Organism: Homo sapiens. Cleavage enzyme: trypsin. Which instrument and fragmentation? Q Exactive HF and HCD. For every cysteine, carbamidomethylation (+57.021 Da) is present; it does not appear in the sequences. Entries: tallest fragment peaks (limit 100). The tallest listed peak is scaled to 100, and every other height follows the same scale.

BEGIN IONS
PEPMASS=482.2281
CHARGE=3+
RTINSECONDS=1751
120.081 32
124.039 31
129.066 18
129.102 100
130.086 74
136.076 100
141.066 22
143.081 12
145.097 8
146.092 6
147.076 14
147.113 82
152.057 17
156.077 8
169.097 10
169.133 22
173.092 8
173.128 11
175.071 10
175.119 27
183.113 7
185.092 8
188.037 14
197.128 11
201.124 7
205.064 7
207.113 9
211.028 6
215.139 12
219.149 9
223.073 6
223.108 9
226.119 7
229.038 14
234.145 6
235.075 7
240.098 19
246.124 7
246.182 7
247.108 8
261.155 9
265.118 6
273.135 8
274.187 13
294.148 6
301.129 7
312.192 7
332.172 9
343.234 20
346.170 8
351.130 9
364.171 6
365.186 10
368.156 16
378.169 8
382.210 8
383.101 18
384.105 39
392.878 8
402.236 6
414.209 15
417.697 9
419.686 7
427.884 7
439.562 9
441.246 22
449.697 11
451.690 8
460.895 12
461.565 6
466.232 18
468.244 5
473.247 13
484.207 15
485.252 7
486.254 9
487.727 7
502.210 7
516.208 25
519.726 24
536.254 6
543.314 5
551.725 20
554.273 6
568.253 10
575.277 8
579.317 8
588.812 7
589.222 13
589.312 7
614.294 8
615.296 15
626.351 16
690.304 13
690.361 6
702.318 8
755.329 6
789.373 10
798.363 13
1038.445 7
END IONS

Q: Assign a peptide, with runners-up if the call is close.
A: GM(ox)HYLHM(ox)EAPVK
Posterior probability: 99%

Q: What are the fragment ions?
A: y1 147.113 | y2 246.182 | y3 343.234 | y5 543.314 | y7^2 414.209 | b2 205.064 | b6 755.329 | b6^2 378.169 | b7^2 451.690 | b8^2 516.208 | b9^2 551.725 | y1-H2O 129.102 | y1-NH3 130.086 | y6-CH4SO 626.351 | y7-CH4SO^2 382.210 | b2-CH4SO 141.066 | b5-CH4SO 554.273 | b9-CH4SO 1038.445 | precursor-CH4SO^3 460.895 | imm. Y 136.076